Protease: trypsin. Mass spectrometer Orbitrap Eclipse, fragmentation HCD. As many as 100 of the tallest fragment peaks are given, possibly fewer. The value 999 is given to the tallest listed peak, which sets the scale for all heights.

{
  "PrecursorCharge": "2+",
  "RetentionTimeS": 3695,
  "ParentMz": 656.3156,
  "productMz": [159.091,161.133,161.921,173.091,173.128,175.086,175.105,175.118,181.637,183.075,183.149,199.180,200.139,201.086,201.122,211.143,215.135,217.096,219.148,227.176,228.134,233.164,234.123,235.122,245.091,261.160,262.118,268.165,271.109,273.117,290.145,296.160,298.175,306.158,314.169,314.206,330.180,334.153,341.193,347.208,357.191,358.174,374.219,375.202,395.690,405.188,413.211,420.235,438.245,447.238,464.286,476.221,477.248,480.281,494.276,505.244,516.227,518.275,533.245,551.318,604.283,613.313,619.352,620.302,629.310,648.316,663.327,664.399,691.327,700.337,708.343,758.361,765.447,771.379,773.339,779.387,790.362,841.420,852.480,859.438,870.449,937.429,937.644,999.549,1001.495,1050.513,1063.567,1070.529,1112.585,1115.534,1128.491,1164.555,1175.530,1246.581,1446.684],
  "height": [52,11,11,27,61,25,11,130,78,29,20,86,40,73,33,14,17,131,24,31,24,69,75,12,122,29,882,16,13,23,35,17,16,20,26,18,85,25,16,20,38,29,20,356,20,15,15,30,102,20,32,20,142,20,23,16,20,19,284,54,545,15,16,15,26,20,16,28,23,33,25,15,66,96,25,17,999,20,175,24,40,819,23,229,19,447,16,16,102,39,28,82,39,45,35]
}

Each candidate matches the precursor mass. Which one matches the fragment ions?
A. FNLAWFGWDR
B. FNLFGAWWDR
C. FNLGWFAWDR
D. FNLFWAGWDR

D. The b and y ions that match come to 10 for A, 10 for B, 8 for C and 13 for D.

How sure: very high, 99%
Interpreted peaks: 175.118 = y1, 290.145 = y2, 476.221 = y3, 533.245 = y4, 604.283 = y5, 790.362 = y6, 937.429 = y7, 1050.513 = y8, 1164.555 = y9, 262.118 = b2, 375.202 = b3, 708.343 = b5, 779.387 = b6, 273.117 = y2-NH3, 773.339 = y6-NH3, 245.091 = b2-NH3, 357.191 = b3-H2O, 358.174 = b3-NH3, 505.244 = b4-NH3, 691.327 = b5-NH3, 234.123 = a2, 347.208 = a3, 200.139 = NL-CO internal, 228.134 = NL internal, 233.164 = LF-CO internal, 261.160 = LF internal, 306.158 = FW-CO internal, 334.153 = FW internal, 405.188 = FWA internal, 447.238 = LFW internal, 518.275 = LFWA internal, 159.091 = Imm-W